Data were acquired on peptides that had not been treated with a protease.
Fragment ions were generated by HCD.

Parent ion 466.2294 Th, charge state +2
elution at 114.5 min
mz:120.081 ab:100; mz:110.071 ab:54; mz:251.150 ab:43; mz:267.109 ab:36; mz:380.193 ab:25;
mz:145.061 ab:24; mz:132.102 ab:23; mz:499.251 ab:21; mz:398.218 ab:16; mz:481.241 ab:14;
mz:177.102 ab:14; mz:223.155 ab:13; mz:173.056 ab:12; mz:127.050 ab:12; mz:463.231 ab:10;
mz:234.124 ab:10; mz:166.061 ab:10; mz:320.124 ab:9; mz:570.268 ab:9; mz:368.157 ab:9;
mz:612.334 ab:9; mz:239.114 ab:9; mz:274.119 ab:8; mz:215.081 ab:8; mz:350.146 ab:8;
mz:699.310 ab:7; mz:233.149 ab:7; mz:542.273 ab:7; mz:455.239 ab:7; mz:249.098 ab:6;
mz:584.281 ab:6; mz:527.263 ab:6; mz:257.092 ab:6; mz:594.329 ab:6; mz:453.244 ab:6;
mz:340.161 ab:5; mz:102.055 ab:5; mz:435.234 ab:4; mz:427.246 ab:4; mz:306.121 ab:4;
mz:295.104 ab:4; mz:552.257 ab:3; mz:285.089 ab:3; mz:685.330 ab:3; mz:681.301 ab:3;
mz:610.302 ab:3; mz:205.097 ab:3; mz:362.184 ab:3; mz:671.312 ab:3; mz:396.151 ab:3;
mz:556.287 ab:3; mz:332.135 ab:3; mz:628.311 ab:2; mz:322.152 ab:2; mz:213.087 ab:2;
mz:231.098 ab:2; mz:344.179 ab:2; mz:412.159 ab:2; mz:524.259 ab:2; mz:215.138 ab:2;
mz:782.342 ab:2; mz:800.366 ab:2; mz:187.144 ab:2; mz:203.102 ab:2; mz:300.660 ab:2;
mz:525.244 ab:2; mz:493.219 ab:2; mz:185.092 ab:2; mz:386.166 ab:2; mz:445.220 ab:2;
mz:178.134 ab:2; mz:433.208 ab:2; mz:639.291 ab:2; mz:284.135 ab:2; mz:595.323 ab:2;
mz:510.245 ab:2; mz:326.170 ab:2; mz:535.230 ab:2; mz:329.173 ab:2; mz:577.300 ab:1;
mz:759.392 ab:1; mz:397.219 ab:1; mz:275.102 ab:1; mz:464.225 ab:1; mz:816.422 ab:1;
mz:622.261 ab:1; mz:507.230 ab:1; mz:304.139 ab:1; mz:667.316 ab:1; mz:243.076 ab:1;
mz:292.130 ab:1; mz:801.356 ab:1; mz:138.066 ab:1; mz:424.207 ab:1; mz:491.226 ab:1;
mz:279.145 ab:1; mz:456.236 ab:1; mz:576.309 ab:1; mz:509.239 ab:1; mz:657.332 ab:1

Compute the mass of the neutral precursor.
Neutral mass = 2 × (m/z − 1.00728) = 930.444 Da.

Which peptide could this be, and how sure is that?
DGFLHETL
Probability: 99%

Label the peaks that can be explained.
imm. E	102.055
imm. H	110.071
imm. F	120.081
y1	132.102
a2	145.061
b2	173.056
internal GF-CO	177.102
internal ET-CO	203.102
internal GF	205.097
internal ET-H2O	213.087
y2-H2O	215.138
internal LH-CO	223.155
internal ET	231.098
y2	233.149
internal HE-CO	239.114
internal HE-H2O	249.098
internal LH	251.150
internal HE	267.109
a3	292.130
b3	320.124
y3-H2O	344.179
internal HET-H2O	350.146
internal LHE-H2O	362.184
internal HET	368.157
internal LHE	380.193
internal FLH	398.218
b4	433.208
internal GFLH	455.239
y4-H2O	481.241
y4	499.251
internal FLHE	527.263
a5	542.273
b5-H2O	552.257
b5	570.268
y5-H2O	594.329
y5	612.334
a6	671.312
b6-H2O	681.301
b6	699.310
b7-H2O	782.342
y7	816.422

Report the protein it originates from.
Protein FRG1 (FRG1, Q14331), residues 237 to 244.

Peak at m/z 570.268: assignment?
For m/z 570.268, the assignment is b5: the first 5 residues (DGFLH), charge 1+.